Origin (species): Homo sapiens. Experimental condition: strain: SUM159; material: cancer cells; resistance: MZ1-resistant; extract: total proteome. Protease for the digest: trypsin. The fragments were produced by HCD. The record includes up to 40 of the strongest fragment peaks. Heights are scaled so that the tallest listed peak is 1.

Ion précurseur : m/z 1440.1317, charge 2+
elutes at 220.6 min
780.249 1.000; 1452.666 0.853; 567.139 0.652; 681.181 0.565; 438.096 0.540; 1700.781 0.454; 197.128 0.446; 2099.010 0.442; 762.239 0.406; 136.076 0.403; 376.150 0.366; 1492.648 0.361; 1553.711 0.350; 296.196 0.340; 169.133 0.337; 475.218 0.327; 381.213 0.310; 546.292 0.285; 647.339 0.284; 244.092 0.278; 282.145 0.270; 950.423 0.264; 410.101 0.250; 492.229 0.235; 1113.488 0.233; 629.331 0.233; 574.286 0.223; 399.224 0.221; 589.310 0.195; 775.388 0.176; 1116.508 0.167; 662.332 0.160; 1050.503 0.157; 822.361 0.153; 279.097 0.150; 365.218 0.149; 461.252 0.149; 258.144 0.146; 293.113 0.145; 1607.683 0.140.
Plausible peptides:
1. C[+57.0215]DYENVPTTVFTPLEYGAC[+57.0215]GLSEEK (confidence 90%)
Precursor mass error: -6.6 ppm | Cleavages seen: 9 of 24 | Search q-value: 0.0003 | Source protein: Thioredoxin reductase 1, cytoplasmic (TXNRD1, Q16881) | Species: Homo sapiens
Explained peaks:
780.249 1.000 unknown; 1452.666 0.853 y13; 567.139 0.652 unknown; 681.181 0.565 unknown; 438.096 0.540 unknown; 1700.781 0.454 y15; 197.128 0.446 unknown; 2099.010 0.442 y19; 762.239 0.406 unknown; 136.076 0.403 imm Y; 376.150 0.366 unknown; 1492.648 0.361 unknown; 1553.711 0.350 y14; 296.196 0.340 unknown; 169.133 0.337 unknown; 475.218 0.327 unknown; 381.213 0.310 unknown; 546.292 0.285 internal PTTVF; 647.339 0.284 internal PTTVFT; 244.092 0.278 unknown; 282.145 0.270 unknown; 950.423 0.264 y9; 410.101 0.250 unknown; 492.229 0.235 y4; 1113.488 0.233 y10; 629.331 0.233 unknown; 574.286 0.223 unknown; 399.224 0.221 internal VPTT; 589.310 0.195 unknown; 775.388 0.176 unknown; 1116.508 0.167 unknown; 662.332 0.160 y6; 1050.503 0.157 unknown; 822.361 0.153 y7; 279.097 0.150 unknown; 365.218 0.149 unknown; 461.252 0.149 unknown; 258.144 0.146 y2-H2O; 293.113 0.145 unknown; 1607.683 0.140 unknown.